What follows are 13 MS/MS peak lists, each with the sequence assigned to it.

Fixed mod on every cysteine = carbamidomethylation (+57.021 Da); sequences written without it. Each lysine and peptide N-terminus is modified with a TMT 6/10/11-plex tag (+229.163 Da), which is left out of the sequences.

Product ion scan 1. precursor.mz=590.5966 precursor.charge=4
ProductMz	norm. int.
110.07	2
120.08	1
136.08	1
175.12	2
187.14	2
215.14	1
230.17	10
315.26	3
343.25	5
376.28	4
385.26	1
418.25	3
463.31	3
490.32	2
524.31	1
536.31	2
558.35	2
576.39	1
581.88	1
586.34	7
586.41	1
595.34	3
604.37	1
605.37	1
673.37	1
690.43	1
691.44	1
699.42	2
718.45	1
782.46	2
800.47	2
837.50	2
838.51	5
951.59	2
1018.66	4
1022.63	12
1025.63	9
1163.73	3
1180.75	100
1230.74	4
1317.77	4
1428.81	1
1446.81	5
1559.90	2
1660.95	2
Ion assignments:
175.12 y1
385.26 y3
1018.66 y6
1230.74 y8
1317.77 y9
1446.81 y10
1559.90 y11
1660.95 y12
418.25 b2
586.34 b4
699.42 b5
800.47 b6
558.35 y7-H2O^2+
1428.81 y10-H2O
782.46 b6-H2O
136.08 Y immonium
230.17 intact tag
Call: STPAITLESPDIKYPLR
Estimated confidence: very strong, 99%
Mods: only the fixed ones | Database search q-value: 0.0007

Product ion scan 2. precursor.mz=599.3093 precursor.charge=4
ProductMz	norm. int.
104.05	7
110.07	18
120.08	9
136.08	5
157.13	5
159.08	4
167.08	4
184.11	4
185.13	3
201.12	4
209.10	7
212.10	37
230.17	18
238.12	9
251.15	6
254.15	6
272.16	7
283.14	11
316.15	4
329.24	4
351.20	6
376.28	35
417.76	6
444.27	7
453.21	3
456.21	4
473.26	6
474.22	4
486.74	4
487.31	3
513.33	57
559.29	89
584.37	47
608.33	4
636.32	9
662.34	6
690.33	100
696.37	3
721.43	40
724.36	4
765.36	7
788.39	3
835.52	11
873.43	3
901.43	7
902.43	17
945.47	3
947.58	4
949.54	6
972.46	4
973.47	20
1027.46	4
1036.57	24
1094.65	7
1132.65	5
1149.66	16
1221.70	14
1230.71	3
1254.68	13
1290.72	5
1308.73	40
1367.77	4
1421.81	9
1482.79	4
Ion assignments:
947.58 y6
1094.65 y7
1254.68 y8
1367.77 y9
1482.79 y10
473.26 b3
636.32 b4
765.36 b5
1027.46 b7
608.33 a4
120.08 F immonium
136.08 Y immonium
230.17 intact tag
Call: DAGYEFDICFTSVQKR
Estimated confidence: strong, 90%
Mods: only the fixed ones | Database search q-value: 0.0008

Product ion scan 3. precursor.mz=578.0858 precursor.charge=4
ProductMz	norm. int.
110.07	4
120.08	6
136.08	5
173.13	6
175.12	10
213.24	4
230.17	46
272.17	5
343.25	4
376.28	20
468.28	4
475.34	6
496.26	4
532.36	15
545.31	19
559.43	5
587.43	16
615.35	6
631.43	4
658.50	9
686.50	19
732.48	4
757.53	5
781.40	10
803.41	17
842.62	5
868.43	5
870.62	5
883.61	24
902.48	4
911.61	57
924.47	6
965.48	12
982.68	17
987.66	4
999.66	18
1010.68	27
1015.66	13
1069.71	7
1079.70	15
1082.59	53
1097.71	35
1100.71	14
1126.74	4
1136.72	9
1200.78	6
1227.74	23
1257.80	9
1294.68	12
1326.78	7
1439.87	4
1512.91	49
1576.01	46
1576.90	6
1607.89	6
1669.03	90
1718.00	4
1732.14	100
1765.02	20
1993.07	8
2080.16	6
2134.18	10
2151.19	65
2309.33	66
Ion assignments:
175.12 y1
1082.59 y7
1294.68 y9
1765.02 y11
545.31 b3
1015.66 b5
1227.74 b7
987.66 a5
2309.33 precursor
136.08 Y immonium
230.17 intact tag
Call: TVDLKPDWGKGYSR
Estimated confidence: strong, 90%
Mods: only the fixed ones | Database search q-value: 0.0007

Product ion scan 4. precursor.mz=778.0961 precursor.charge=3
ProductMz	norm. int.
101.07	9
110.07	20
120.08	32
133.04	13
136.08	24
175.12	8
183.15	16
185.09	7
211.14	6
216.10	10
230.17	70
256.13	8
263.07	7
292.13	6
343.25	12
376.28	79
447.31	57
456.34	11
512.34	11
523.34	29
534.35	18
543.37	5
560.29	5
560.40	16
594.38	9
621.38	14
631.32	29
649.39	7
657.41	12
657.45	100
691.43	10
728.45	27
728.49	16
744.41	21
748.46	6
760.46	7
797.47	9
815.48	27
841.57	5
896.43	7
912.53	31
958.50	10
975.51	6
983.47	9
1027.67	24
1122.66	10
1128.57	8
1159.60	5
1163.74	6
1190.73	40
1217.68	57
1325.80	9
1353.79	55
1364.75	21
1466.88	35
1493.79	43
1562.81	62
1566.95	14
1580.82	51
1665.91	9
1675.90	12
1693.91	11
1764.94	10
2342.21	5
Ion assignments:
376.28 y1
523.34 y2
748.46 y5
744.41 b6
101.07 Q immonium
120.08 F immonium
133.04 C(cam) immonium
230.17 intact tag
Call: ATPGSTTLLQGAPCAPGFK
Estimated confidence: strong, 90%
Mods: only the fixed ones | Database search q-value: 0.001

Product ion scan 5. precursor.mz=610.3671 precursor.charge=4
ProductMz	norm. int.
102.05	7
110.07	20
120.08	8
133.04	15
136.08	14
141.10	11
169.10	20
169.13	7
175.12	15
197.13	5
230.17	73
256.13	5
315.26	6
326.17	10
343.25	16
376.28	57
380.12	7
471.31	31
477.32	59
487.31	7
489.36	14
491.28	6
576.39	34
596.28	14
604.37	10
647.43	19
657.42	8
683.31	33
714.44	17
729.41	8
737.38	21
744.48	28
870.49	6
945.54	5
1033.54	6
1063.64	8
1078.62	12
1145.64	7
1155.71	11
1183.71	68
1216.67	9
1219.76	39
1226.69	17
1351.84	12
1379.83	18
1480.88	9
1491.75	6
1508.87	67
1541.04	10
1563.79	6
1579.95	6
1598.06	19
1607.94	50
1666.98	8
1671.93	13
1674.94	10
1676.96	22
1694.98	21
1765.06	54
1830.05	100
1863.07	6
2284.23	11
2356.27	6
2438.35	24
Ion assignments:
376.28 y1
477.32 y2
576.39 y3
647.43 y4
744.48 y5
343.25 b1
471.31 b2
1183.71 b6
1379.83 b8
1508.87 b9
1607.94 b10
1694.98 b11
1863.07 b13
1676.96 b11-H2O
315.26 a1
1155.71 a6
1351.84 a8
1480.88 a9
1579.95 a10
1666.98 a11
256.13 int SPA
326.17 int PVE
102.05 E immonium
230.17 intact tag
Call: IQPEEKPVEVSPAVTK
Estimated confidence: very strong, 99%
Mods: only the fixed ones | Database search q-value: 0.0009

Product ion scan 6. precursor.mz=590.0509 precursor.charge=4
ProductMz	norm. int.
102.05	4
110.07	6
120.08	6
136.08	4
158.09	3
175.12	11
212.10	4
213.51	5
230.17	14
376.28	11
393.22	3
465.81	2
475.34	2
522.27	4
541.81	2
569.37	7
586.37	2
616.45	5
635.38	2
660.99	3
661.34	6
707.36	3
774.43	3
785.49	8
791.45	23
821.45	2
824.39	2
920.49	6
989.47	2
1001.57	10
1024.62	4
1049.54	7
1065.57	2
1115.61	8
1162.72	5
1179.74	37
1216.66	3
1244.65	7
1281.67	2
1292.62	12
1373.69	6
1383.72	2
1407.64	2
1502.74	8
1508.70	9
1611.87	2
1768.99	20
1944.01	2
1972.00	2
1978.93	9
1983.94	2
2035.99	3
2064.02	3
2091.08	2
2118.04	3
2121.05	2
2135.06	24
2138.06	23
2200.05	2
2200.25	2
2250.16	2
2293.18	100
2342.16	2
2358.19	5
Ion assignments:
175.12 y1
393.22 y3
522.27 y4
791.45 y6
920.49 y7
1049.54 y8
1292.62 y10
1407.64 y11
1508.70 y12
1065.57 b5
2035.99 b13
158.09 y1-NH3
661.34 y5-NH3
774.43 y6-NH3
785.49 b3-CH4SO
1001.57 b5-CH4SO
1115.61 b6-CH4SO
1244.65 b7-CH4SO
1373.69 b8-CH4SO
1502.74 b9-CH4SO
1972.00 b13-CH4SO
102.05 E immonium
120.08 F immonium
230.17 intact tag
Call: M[Oxidation]KDTDNEEEIREAFR
Estimated confidence: very strong, 99%
Mods: oxidation on M1 | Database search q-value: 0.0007

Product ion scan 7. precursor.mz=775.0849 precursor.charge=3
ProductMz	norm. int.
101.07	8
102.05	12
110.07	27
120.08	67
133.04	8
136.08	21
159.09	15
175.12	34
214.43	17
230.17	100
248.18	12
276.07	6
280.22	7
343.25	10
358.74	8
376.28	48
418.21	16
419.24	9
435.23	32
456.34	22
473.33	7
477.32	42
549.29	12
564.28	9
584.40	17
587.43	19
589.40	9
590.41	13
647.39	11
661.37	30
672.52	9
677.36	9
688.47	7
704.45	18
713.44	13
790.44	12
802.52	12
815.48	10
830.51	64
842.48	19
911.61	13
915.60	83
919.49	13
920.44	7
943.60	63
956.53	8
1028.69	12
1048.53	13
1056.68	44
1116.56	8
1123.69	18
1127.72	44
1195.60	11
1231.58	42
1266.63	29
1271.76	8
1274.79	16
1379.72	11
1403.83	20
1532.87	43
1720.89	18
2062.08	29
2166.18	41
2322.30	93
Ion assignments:
376.28 y1
477.32 y2
590.41 y3
704.45 y4
343.25 b1
456.34 b2
584.40 b3
713.44 b4
842.48 b5
956.53 b6
1116.56 b7
1231.58 b8
815.48 y5-NH3
101.07 Q immonium
102.05 E immonium
120.08 F immonium
133.04 C(cam) immonium
230.17 intact tag
Call: LLQEENCDIFQNLTK
Estimated confidence: very strong, 99%
Mods: only the fixed ones | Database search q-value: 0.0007

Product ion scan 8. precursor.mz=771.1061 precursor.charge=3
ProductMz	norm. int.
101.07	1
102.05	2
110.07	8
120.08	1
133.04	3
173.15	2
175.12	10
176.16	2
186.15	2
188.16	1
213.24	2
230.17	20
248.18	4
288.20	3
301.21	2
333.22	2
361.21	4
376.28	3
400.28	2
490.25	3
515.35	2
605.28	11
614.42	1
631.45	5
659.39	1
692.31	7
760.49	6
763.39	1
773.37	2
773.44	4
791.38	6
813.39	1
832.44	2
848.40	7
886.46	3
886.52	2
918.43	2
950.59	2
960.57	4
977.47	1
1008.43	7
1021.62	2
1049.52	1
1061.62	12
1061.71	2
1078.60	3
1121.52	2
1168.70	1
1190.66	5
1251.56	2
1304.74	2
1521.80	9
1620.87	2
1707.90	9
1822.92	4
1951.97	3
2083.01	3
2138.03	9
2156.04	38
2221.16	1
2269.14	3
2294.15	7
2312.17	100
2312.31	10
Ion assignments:
376.28 y1
950.59 y4
1021.62 y5
1168.70 y6
301.21 b1
400.28 b2
659.39 b5
773.44 b6
886.52 b7
101.07 Q immonium
102.05 E immonium
120.08 F immonium
133.04 C(cam) immonium
230.17 intact tag
Call: AVTSANIQEFAGCKK
Estimated confidence: strong, 90%
Mods: only the fixed ones | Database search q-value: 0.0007

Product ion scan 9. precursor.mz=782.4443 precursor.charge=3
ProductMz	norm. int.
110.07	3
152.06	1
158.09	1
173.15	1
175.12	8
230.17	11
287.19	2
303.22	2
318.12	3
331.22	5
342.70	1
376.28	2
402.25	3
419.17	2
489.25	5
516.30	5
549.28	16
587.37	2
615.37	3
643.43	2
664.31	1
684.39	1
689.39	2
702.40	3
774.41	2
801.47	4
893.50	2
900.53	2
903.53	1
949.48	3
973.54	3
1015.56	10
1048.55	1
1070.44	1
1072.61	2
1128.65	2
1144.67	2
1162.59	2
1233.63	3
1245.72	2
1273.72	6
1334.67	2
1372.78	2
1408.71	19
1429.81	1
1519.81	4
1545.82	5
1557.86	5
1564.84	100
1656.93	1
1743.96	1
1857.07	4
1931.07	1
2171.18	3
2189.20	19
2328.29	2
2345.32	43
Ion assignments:
175.12 y1
689.39 y6
973.54 y9
1072.61 y10
900.53 y14^2+
1857.07 y15
287.19 b1
489.25 b3
903.53 b5
1144.67 b7
1273.72 b8
1372.78 b9
1429.81 b10
1557.86 b11
1656.93 b12
1743.96 b13
158.09 y1-NH3
1245.72 a8
2345.32 precursor
230.17 intact tag
Call: GSDGKLQEVGQVSVSLQR
Estimated confidence: strong, 90%
Mods: only the fixed ones | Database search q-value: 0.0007

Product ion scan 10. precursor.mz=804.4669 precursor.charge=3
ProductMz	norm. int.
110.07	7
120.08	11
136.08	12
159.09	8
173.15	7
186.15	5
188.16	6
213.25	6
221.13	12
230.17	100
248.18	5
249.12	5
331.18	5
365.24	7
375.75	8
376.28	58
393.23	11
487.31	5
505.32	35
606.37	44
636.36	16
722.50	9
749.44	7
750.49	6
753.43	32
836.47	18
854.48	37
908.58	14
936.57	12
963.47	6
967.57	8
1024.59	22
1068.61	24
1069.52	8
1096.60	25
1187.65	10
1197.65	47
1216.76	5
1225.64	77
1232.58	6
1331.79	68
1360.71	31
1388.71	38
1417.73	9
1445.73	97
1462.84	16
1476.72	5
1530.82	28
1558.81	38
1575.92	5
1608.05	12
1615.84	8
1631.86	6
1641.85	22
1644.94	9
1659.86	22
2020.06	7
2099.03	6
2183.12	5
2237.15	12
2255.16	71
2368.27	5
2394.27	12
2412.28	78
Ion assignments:
376.28 y1
505.32 y2
636.36 y3
749.44 y4
836.47 y5
1216.76 b7
1331.79 b8
1462.84 b9
1575.92 b10
487.31 y2-H2O
1644.94 b11-H2O
230.17 intact tag
Call: IKVTTSQDMLSIMEK
Estimated confidence: very strong, 99%
Mods: only the fixed ones | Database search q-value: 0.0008

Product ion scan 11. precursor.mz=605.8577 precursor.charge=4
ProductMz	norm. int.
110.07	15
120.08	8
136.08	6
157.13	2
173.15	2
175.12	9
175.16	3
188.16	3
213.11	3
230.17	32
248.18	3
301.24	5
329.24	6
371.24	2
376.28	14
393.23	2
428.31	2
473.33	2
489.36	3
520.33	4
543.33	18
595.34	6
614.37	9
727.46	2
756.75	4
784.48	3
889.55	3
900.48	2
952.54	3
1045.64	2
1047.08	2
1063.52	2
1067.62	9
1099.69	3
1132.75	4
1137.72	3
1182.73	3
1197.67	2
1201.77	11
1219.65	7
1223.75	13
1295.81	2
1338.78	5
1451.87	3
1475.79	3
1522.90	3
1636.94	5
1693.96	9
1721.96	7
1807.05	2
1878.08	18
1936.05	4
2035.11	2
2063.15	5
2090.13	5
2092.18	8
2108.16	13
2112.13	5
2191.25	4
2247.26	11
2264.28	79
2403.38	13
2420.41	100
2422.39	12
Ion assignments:
376.28 y1
520.33 y3
1137.72 y6
1693.96 y11
1807.05 y12
1936.05 y13
2092.18 y14
329.24 b1
614.37 b3
727.46 b4
301.24 a1
2420.41 precursor
230.17 intact tag
Call: VRELQAELDM[Oxidation]LKSGK
Estimated confidence: strong, 90%
Mods: oxidation on M10 | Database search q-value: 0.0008

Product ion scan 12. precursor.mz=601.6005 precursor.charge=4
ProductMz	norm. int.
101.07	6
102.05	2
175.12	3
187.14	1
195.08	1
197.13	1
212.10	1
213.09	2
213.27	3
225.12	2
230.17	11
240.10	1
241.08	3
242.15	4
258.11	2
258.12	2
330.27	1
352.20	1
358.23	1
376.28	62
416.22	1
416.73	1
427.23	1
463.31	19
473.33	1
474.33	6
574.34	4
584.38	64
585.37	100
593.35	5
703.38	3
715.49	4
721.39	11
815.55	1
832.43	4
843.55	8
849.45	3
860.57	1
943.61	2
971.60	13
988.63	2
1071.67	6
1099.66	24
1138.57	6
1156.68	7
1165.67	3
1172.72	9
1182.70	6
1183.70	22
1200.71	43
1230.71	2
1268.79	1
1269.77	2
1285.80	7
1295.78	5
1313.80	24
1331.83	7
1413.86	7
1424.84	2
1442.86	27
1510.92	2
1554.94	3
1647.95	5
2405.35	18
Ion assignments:
376.28 y1
463.31 y2
721.39 y4
849.45 y5
358.23 b1
715.49 b2
843.55 b3
971.60 b4
1099.66 b5
1200.71 b6
1313.80 b7
1554.94 b9
574.34 y3-H2O
703.38 y4-H2O
832.43 y5-NH3
416.22 y5-H2O^2+
1182.70 b6-H2O
1295.78 b7-H2O
1424.84 b8-NH3
815.55 a3
943.61 a4
1071.67 a5
1172.72 a6
1285.80 a7
240.10 int QE-H2O
242.15 int LQ
258.11 int QE
101.07 Q immonium
102.05 E immonium
230.17 intact tag
Call: QKQQQTLQLQEESK
Estimated confidence: very strong, 99%
Mods: only the fixed ones | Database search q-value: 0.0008

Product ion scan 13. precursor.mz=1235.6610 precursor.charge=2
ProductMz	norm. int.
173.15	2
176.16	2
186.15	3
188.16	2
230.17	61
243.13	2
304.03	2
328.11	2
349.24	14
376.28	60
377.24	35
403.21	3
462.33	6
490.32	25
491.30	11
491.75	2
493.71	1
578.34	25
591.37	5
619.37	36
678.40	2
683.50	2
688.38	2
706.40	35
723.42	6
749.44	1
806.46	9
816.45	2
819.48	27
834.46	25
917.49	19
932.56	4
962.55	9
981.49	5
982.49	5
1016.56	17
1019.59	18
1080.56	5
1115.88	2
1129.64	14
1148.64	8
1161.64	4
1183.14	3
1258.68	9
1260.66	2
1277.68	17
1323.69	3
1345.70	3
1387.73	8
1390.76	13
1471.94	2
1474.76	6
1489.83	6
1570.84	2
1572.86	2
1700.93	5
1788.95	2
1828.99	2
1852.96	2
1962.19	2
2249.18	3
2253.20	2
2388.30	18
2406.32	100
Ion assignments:
376.28 y1
491.30 y2
578.34 y3
819.48 y5
932.56 y6
1019.59 y7
1148.64 y8
1277.68 y9
1390.76 y10
1489.83 y11
377.24 b1
490.32 b2
619.37 b3
706.40 b4
834.46 b5
981.49 b6
1080.56 b7
1700.93 y13-CH4SO
982.49 y15-NH3^2+
688.38 b4-H2O
816.45 b5-H2O
917.49 b6-CH4SO
1016.56 b7-CH4SO
1129.64 b8-CH4SO
1387.73 b10-CH4SO
1474.76 b11-CH4SO
1828.99 b14-CH4SO
349.24 a1
462.33 a2
591.37 a3
678.40 a4
806.46 a5
243.13 int LE
230.17 intact tag
Call: FLESQM[Oxidation]VIEESILQSDK
Estimated confidence: very strong, 99%
Mods: oxidation on M6 | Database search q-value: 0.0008

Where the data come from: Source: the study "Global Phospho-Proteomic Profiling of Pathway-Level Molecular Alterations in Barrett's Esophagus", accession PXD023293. The sample was taken from Homo sapiens. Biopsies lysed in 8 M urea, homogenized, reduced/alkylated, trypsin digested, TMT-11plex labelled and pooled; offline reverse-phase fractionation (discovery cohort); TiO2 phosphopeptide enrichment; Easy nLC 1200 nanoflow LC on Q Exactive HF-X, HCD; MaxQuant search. The digesting enzyme was trypsin. Instrument of acquisition: Q Exactive HF-X. The peak lists were processed by MaxQuant, which moves fragments of known charge to their 1+ m/z.